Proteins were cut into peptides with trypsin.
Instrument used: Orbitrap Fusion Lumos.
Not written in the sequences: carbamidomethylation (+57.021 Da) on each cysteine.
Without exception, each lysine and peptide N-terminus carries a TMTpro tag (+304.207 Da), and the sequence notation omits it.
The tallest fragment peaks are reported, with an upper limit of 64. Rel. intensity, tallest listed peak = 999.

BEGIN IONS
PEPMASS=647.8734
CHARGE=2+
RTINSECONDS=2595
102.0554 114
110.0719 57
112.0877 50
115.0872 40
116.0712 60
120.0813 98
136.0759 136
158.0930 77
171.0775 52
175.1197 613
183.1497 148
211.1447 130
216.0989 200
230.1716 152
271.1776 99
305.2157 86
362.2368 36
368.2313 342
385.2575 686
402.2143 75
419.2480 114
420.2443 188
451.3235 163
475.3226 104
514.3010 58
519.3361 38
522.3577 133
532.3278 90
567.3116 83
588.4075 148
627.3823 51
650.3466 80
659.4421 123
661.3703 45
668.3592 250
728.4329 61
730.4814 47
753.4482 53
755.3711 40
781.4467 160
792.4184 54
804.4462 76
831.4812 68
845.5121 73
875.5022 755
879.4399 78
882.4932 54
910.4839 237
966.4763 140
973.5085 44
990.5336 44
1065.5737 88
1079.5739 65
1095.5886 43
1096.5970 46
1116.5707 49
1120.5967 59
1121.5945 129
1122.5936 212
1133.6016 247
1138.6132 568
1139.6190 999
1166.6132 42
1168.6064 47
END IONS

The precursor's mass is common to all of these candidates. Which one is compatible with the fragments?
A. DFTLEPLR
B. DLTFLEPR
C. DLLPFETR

A fits best.

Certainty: 0.99
Peak annotations: y7 at 875.5022, y3 at 385.2575, y1 at 175.1197, y3-NH3 at 368.2313, b3 at 668.3592, b5 at 910.4839, b1 at 420.2443, b4 at 781.4467, int. PL-CO at 183.1497, int. PL at 211.1447, imm(E) at 102.0554, y2-NH3 at 271.1776, imm(F) at 120.0813, cleaved tag at 305.2157, b2 at 567.3116, b3-H2O at 650.3466, y1-NH3 at 158.0930, y6 at 728.4329, y4 at 514.3010, a5 at 882.4932, a4 at 753.4482, y5 at 627.3823, imm(R-NH3) at 112.0877